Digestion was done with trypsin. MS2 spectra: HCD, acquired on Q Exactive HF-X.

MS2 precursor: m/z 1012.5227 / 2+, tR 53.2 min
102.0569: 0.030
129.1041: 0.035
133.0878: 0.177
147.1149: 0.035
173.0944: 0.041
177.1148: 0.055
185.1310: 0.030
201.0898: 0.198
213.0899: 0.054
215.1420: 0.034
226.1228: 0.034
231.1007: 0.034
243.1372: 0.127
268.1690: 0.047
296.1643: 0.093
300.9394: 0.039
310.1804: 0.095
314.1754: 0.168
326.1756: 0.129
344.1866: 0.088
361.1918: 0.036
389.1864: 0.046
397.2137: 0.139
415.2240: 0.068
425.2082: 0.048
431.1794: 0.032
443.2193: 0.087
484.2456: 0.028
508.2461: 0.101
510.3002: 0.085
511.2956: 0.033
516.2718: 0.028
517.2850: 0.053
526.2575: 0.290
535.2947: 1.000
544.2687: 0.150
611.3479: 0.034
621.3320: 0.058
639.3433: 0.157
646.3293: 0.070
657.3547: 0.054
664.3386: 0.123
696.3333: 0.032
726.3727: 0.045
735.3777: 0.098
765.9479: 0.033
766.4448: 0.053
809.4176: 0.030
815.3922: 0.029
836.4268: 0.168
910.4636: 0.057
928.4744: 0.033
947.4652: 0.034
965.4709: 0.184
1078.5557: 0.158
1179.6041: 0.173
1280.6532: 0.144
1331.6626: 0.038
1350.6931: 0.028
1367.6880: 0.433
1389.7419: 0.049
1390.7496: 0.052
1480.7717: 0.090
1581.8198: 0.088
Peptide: EALETISTTLETAEPGAYK
Reliability: near certain
PTMs: none
Molecular formula: C88H142N20O34
Calculated monoisotopic mass: 2022.9997 Da
Precursor mass error: +15.4 ppm
Protein: Septation ring formation regulator EzrA (ezrA, A0A7Z8CXH2)
Location: 539-557
Neutral mass: 2023.031 Da
Order taken from the database: E1-A2, P15-A17
Ions assigned:
147.1149,y1
310.1804,y2
535.2947,y5
664.3386,y6
735.3777,y7
836.4268,y8
965.4709,y9
1078.5557,y10
1179.6041,y11
1280.6532,y12
1367.6880,y13
1480.7717,y14
1581.8198,y15
201.0898,b2
314.1754,b3
443.2193,b4
544.2687,b5
657.3547,b6
129.1041,y1-H2O
646.3293,y6-H2O
947.4652,y9-H2O
296.1643,b3-H2O
425.2082,b4-H2O
526.2575,b5-H2O
639.3433,b6-H2O
726.3727,b7-H2O
928.4744,b9-H2O
102.0569,a1
173.0944,a2
415.2240,a4
516.2718,a5
185.1310,internal AL
213.0899,internal ET-H2O
215.1420,internal TI
226.1228,internal PGA
231.1007,internal ET
243.1372,internal LE
326.1756,internal LET-H2O
344.1866,internal LET
389.1864,internal PGAY